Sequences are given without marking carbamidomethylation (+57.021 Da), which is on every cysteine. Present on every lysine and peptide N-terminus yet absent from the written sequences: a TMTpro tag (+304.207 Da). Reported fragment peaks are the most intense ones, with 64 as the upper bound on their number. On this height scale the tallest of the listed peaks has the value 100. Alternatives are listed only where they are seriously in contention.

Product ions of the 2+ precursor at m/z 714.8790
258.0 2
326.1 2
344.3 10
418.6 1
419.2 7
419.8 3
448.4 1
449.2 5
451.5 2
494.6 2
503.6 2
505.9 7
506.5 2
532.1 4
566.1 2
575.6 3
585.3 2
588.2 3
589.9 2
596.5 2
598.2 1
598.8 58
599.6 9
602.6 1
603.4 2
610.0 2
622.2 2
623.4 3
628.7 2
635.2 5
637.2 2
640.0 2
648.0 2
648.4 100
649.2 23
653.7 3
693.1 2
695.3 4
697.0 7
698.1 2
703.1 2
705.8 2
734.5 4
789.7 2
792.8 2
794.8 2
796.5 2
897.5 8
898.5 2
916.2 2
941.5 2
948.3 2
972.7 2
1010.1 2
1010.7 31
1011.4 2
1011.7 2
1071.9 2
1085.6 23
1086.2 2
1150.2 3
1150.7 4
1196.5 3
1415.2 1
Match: VQAMYIWVD (0.85)
Modified residues: only the fixed ones; Share of listed intensity explained: 15%; Backbone bonds with an ion: 4 of 8; Organism: Mus musculus; Peptide ends: one end was not made by the enzyme; Stretches of unproven order: V1-A3, Y5-I6, V8-D9
Marked peaks: 1010.7 is b6; 419.2 is y3; 695.3 is y5; 734.5 is b4; 575.6 is a3; 1196.5 is b7; 603.4 is b3; 585.3 is b3-H2O; 705.8 is precursor-H2O(2+)

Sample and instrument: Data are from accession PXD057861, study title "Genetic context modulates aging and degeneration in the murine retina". The biological source of the sample is Mus musculus. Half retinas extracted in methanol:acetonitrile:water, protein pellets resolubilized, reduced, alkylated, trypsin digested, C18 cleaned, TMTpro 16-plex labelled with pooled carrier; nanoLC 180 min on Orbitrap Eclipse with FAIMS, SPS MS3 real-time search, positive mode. Recorded for this sample: material: retina; mixed conditions: nine mouse strains at 4, 12 and 18 months, both sexes, plus pooled carrier channel. Protease for the digest: trypsin. Data were collected with CID fragmentation on Orbitrap Eclipse. Fragment tolerance: 0.5 m/z.